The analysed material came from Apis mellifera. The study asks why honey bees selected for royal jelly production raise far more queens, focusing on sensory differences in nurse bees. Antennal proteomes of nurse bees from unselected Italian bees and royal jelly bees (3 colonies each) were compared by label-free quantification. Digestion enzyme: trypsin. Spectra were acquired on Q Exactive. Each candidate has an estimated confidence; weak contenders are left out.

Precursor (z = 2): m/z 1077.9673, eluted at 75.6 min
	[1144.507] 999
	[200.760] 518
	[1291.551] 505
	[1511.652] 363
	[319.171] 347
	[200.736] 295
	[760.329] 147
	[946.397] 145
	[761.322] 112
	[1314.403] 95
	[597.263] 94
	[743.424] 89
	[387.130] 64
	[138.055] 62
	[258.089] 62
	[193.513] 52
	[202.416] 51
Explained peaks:
319.171 → y3 +SGR
597.263 → y5 +YD
760.329 → y6 +Y
946.397 → y7 +W
1144.507 → y9 +PT
1291.551 → y10 +F
1511.652 → y12 +GY
258.089 → int(PC[Carbamidomethyl])
387.130 → int(PC[Carbamidomethyl]E)
Candidate peptides:
1. ISGPC[Carbamidomethyl]EGYFPTWYYDSGR (highly likely)
Elemental formula: C99H131N23O30S | Theoretical neutral mass: 2153.9153 Da | Bond coverage: 7 of 17 | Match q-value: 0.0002 | Protein's organism: Apis mellifera | Order not fixed by the main ion series: I1-E6, G7-Y8, P10-T11, Y14-D15, S16-R18